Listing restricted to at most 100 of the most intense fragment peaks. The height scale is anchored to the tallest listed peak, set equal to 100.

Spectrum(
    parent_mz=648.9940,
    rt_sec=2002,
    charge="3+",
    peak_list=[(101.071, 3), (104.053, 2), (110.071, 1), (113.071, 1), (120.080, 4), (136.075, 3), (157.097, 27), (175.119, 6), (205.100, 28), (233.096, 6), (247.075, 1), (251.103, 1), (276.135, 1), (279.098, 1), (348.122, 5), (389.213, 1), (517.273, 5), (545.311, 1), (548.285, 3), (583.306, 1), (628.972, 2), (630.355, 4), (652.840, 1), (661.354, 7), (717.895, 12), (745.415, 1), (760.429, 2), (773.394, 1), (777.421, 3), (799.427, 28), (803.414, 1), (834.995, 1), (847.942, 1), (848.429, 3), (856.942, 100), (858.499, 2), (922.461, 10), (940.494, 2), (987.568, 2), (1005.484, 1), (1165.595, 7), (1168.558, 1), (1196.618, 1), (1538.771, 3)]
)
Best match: TMDYIRPQYFIQVDR
Estimated probability: 99%
Calculated monoisotopic mass: 1943.9564 Da
Bonds covered: 12 of 14
Protein match: Uncharacterized protein (Amuc_1656, B2UM31)
Protein positions: 100-114
Ions assigned: 101.071 -> Imm-Q; 104.053 -> Imm-M; 120.080 -> Imm-F; 136.075 -> Imm-Y; 175.119 -> y(1); 205.100 -> a(2); 233.096 -> b(2); 247.075 -> internal MD; 251.103 -> internal DY-CO; 279.098 -> internal DY; 348.122 -> b(3); 389.213 -> y(3); 517.273 -> y(4); 548.285 -> internal DYIR; 583.306 -> y(9)²⁺; 630.355 -> y(5); 652.840 -> y(10)-NH3²⁺; 661.354 -> y(10)²⁺; 717.895 -> y(11)²⁺; 777.421 -> y(6); 799.427 -> y(12)²⁺; 847.942 -> y(13)-H2O²⁺; 848.429 -> y(13)-NH3²⁺; 856.942 -> y(13)²⁺; 922.461 -> y(14)²⁺; 940.494 -> y(7); 1005.484 -> b(8); 1165.595 -> y(9)

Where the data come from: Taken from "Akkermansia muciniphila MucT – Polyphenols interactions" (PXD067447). The sample originates from Akkermansia muciniphila ATCC BAA-835. Proteolytic enzyme: trypsin. The instrument in this experiment was Orbitrap Exploris 480; ions were fragmented by HCD.